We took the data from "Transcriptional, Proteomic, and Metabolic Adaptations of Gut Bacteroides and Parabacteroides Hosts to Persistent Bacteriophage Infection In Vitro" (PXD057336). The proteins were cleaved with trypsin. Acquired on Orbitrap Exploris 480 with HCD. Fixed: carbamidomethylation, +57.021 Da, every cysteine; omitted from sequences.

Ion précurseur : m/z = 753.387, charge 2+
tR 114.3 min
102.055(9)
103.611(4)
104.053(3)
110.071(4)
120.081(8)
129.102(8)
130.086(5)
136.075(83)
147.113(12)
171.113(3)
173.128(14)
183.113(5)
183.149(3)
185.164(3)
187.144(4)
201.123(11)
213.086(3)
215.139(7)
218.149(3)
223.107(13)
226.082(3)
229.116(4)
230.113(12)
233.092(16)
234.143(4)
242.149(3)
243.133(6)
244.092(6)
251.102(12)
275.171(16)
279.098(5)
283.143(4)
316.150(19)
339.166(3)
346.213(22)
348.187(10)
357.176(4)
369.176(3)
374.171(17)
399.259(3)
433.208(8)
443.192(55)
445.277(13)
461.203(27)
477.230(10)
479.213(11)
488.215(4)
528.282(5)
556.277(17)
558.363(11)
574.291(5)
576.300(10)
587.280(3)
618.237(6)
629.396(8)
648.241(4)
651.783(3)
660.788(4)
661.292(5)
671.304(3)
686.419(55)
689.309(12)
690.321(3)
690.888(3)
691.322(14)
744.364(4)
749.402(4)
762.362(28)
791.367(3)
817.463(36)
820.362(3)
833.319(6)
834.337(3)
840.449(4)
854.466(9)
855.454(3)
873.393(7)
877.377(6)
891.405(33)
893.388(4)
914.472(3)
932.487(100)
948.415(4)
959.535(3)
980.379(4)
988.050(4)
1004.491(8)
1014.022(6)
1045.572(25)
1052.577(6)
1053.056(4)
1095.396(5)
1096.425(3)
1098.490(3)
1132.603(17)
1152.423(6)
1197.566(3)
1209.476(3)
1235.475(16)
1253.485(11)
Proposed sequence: [Gln->pyro-Glu]-QVYSLDMGALVAGAK
Reliability: confident, 99%
Modified residues: cyclisation to pyroglutamate on the N-terminus | Theoretical neutral mass: 1504.7596 Da | Explained intensity: 64% | Neutral mass: 1504.759 Da | Order not shown by the fragments: Q1-Y3
Annotation:
m/z 147.11: y1+ +K
m/z 218.15: y2+ +A
m/z 275.17: y3+ +G
m/z 346.21: y4+ +A
m/z 445.28: y5+ +V
m/z 558.36: y6+ +L
m/z 629.40: y7+ +A
m/z 686.42: y8+ +G
m/z 817.46: y9+ +M
m/z 932.49: y10+ +D
m/z 1045.57: y11+ +L
m/z 1132.60: y12+ +S
m/z 374.17: b3+ +[Gln->pyro-Glu]-QVY
m/z 461.20: b4+ +S
m/z 574.29: b5+ +L
m/z 689.31: b6+ +D
m/z 820.36: b7+ +M
m/z 877.38: b8+ +G
m/z 948.42: b9+ +A
m/z 129.10: y1-H2O+
m/z 130.09: y1-NH3+
m/z 201.12: y2-NH3+
m/z 914.47: y10-H2O+
m/z 443.19: b4-H2O+
m/z 556.28: b5-H2O+
m/z 671.30: b6-H2O+
m/z 183.11: a2+
m/z 433.21: a4+
m/z 171.11: VA internal
m/z 223.11: YS-CO internal
m/z 229.12: LD internal
m/z 233.09: YS-H2O internal
m/z 242.15: GAL internal
m/z 251.10: YS internal
m/z 316.15: SLD internal
m/z 479.21: YSLD internal
m/z 104.05: immonium M
m/z 136.08: immonium Y
Apparently also in the isolation window: YDTMHGQFDGTIEADVENSK (3+), giving y2+ 234.14, b2+ 279.10, y3+ 348.19, y4+ 477.23, y5+ 576.30, b5+ 648.24, y6+ 691.32, y7+ 762.36, y8+ 891.41, y9+ 1004.49, b11+ 1253.49